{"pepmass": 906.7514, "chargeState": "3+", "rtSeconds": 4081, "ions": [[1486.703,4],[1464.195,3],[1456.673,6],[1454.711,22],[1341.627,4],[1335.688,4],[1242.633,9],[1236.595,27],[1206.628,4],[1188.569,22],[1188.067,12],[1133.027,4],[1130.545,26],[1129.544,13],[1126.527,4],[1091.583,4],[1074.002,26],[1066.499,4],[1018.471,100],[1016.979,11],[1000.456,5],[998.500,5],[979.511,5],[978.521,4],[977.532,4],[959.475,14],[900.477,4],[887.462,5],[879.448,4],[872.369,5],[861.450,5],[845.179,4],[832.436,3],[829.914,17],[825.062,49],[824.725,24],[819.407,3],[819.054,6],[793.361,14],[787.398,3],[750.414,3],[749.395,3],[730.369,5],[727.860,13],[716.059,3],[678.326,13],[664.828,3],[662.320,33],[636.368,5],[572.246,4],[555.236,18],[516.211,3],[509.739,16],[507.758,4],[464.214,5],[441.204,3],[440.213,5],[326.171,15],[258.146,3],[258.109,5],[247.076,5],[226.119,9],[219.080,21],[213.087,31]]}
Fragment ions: [(464.21, "y4+"), (662.32, "y6+ +PT"), (793.36, "y7+ +M"), (1018.47, "y9+ +PQ"), (509.74, "y9++"), (1188.57, "y11+ +AV"), (829.91, "y15++"), (879.45, "y16++ +V"), (959.48, "y17++ +C(+57.02)"), (1016.98, "y18++ +D"), (1074.00, "y19++ +N"), (1130.55, "y20++ +L"), (1188.07, "y21++ +D"), (1236.60, "y22++ +P"), (824.73, "y22+++"), (247.08, "b2+ +DM"), (572.25, "b5+ +PDL"), (258.15, "y2-H2O+"), (1000.46, "y9-H2O+"), (219.08, "a2+"), (213.09, "int PD"), (226.12, "int PQ"), (326.17, "int PDL"), (440.21, "int PDLN"), (516.21, "int PTGME"), (825.06, "y22+++ isotope")]
Leading candidate: DMPDLNDC(+57.02)VSINRAVPQMPTGMEK (0.99)
Monoisotopic mass: 2717.2281 Da
Mass error: +1.6 ppm
Organism: Homo sapiens
Observed mass: 2717.232 Da

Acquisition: The sample is from Homo sapiens. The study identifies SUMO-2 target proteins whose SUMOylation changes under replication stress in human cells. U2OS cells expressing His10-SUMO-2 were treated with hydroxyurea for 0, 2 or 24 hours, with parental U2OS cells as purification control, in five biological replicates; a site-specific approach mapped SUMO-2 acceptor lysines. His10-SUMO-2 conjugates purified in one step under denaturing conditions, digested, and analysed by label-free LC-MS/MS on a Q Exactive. Sample details: strain: U2OS; treatment: hydroxyurea; time: 24 h; extract: His10-SUMO-2 conjugate purification (denaturing). Enzymatic digestion was performed using trypsin. MS/MS fragmentation: HCD.